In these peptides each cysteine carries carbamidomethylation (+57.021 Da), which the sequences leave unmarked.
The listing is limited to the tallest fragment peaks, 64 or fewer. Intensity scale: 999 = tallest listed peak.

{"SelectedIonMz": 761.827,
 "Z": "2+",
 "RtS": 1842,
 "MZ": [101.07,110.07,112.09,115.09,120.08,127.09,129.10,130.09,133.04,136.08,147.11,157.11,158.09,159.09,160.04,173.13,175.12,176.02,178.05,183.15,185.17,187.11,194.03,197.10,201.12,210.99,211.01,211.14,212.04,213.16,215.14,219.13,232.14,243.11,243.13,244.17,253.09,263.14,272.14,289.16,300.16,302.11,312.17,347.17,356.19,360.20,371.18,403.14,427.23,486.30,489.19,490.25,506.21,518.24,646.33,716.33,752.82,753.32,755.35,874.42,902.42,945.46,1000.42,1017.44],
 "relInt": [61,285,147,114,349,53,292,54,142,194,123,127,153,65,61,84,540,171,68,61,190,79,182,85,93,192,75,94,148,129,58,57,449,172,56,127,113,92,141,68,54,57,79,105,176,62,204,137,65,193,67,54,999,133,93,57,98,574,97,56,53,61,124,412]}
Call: RGSGFSYFDGCNR (0.90)
Calculated monoisotopic mass: 1521.6419 Da; Share of listed intensity explained: 45%; Cleavages seen: 5 of 12; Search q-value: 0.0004; Protein match: Uncharacterized protein (BOX15_Mlig004023g1, A0A267E625); Organism: Macrostomum lignano; Neutral mass: 1521.639 Da; Residues whose order the peaks leave open: R1-Y7, G10-C11
Matched peaks:
* 112.09 = Imm-R-NH3
* 120.08 = Imm-F
* 133.04 = Imm-C(cam)
* 136.08 = Imm-Y
* 157.11 = y(1)-H2O
* 158.09 = y(1)-NH3
* 175.12 = y(1)
* 197.10 = b(2)-NH3
* 272.14 = y(2)-NH3
* 289.16 = y(2)
* 489.19 = y(4)-NH3
* 506.21 = y(4)
* 752.82 = p-H2O^2+
* 753.32 = p-NH3^2+
* 755.35 = b(7)
* 874.42 = a(8)
* 902.42 = b(8)
* 1000.42 = b(9)-NH3
* 1017.44 = b(9)

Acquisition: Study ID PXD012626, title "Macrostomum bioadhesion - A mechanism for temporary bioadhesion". Sample species: Macrostomum lignano. Experimental condition: strain: DV1. Protease: trypsin. Mass spectrometer: Q Exactive. Fragmentation method: HCD.